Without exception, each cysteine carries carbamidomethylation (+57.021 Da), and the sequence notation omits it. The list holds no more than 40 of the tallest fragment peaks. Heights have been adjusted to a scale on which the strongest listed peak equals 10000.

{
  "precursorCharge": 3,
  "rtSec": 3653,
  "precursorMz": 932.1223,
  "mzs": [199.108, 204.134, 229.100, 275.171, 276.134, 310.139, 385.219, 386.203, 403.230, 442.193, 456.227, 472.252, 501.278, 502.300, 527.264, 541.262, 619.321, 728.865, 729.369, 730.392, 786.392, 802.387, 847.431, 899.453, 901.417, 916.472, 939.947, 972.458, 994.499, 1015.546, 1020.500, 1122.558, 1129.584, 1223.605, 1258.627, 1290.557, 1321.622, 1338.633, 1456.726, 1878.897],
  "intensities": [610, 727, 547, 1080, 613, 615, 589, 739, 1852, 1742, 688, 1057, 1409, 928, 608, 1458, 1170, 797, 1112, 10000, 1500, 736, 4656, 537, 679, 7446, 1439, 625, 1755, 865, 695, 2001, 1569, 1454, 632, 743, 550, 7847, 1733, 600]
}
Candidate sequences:
- DRTVFLDFQTDPTENVWPMVQAGK, 99%
Modified residues: none; Precursor error: +0.7 ppm; Measured neutral mass: 2793.345 Da
Assignments:
* 199.108 = internal PT
* 204.134 = y2
* 229.100 = internal PM
* 275.171 = y3
* 276.134 = internal FQ
* 385.219 = y4-H2O
* 386.203 = y4-NH3
* 403.230 = y4
* 442.193 = internal QTDP
* 456.227 = internal PMVQ
* 472.252 = b4
* 502.300 = y5
* 527.264 = internal PMVQA
* 541.262 = internal PTENV
* 619.321 = b5
* 728.865 = y13++
* 729.369 = y13++ M+1
* 730.392 = y7
* 847.431 = b7
* 899.453 = y8-NH3
* 916.472 = y8
* 939.947 = b16++
* 994.499 = b8
* 1015.546 = y9
* 1122.558 = b9
* 1129.584 = y10
* 1223.605 = b10
* 1258.627 = y11
* 1338.633 = b11
* 1456.726 = y13
* 1878.897 = b16

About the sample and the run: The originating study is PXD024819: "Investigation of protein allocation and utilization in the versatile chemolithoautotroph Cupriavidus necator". Sample species: Cupriavidus necator H16. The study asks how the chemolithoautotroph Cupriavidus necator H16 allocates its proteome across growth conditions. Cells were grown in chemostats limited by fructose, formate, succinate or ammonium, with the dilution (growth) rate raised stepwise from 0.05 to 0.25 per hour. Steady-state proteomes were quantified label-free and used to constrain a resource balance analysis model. Conditions of this sample: strain: H16 (DSM 428); genome: GCA_000009285.2; material: whole cells; setting: chemostat steady state; medium: minimal medium, ammonium limitation (fructose carbon source); dilution rate: 0.20 per hour. enzyme=trypsin. Instrument: Q Exactive HF (fragmentation by HCD).